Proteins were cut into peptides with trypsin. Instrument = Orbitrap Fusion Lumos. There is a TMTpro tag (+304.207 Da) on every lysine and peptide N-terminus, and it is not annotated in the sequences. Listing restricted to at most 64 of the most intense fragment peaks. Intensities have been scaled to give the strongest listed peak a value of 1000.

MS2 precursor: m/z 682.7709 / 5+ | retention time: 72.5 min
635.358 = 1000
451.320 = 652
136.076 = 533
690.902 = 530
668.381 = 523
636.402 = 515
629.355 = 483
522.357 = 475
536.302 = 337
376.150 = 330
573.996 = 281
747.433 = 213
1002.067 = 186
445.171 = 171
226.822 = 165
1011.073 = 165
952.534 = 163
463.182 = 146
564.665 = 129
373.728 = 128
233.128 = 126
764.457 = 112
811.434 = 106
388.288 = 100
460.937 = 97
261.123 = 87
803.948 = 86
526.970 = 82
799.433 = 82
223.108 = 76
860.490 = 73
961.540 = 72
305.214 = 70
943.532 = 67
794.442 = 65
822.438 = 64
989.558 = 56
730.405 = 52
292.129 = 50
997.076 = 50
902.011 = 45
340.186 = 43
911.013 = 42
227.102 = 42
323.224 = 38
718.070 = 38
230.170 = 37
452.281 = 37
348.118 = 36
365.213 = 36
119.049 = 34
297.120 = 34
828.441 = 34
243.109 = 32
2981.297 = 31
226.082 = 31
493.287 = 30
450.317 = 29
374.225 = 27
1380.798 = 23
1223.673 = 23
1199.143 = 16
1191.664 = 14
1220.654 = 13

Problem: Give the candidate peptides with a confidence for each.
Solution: FIMDKHPEITTVPYDSYQNAK (confidence 0.99)

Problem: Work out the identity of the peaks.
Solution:
Imm-Y	136.076
internal-PE	227.102
internal-PY-CO	233.128
internal-QN	243.109
internal-PY	261.123
internal-YQ	292.129
tag ion	305.214
internal-PEI	340.186
internal-PYD	376.150
y1	451.320
b1	452.281
b6^3	460.937
internal-PYDS	463.182
b7^3	493.287
y2	522.357
b8^3	536.302
b9^3	573.996
y3	636.402
b6^2	690.902
y4-NH3	747.433
y4	764.457
b15^3	799.433
b8^2	803.948
b4	811.434
b16^3	828.441
b9^2	860.490
b10-H2O^2	902.011
b10^2	911.013
b11-H2O^2	952.534
b11^2	961.540
b12-H2O^2	1002.067
b12^2	1011.073
b6	1380.798

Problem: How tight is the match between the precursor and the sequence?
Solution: The m/z should be 682.7715 in theory, so the error is -0.8 ppm.

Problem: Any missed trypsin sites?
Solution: The chain stayed uncut after K5, which makes 1.